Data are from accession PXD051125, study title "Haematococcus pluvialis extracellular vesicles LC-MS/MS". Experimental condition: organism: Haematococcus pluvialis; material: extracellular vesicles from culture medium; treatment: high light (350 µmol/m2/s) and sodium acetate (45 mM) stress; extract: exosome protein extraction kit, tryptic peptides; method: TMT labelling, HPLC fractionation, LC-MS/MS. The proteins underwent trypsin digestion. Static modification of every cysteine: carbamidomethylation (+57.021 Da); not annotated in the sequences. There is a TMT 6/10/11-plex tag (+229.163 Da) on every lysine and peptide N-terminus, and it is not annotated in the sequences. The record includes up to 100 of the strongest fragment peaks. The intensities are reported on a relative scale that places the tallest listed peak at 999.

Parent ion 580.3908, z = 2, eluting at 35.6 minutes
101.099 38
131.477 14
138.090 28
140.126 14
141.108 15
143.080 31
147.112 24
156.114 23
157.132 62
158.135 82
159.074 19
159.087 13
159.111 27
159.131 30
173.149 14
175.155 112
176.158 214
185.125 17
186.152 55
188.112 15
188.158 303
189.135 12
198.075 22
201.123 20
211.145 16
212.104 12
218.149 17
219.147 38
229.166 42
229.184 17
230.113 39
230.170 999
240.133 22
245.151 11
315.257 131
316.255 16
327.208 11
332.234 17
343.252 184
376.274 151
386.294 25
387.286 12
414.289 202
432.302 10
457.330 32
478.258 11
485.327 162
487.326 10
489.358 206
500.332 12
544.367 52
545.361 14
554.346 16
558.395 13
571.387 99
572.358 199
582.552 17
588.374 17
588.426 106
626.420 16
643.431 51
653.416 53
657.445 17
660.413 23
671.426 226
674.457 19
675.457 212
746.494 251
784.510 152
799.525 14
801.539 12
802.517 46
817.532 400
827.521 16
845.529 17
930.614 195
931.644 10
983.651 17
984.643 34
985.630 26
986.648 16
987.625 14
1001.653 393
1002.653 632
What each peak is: 376.274 y1; 489.358 y2; 588.426 y3; 675.457 y4; 746.494 y5; 817.532 y6; 343.252 b1; 414.289 b2; 485.327 b3; 572.358 b4; 671.426 b5; 784.510 b6; 657.445 y4-H2O; 799.525 y6-H2O; 554.346 b4-H2O; 653.416 b5-H2O; 315.257 a1; 386.294 a2; 457.330 a3; 544.367 a4; 643.431 a5; 571.387 p-H2O++; 143.080 internal AA; 159.074 internal AS; 212.104 internal AAS-H2O; 230.113 internal AAS; 230.170 intact tag
Sequences that fit:
  LAASVLK | firm
Modified residues: only the fixed ones | Elemental formula: C48[13C]8H100N10[15N]2O13 | Monoisotopic mass: 1158.7742 Da | Intensity explained: 58% | Cleavages seen: 6 of 6 | Measured neutral mass: 1158.767 Da | Residues whose order the peaks leave open: none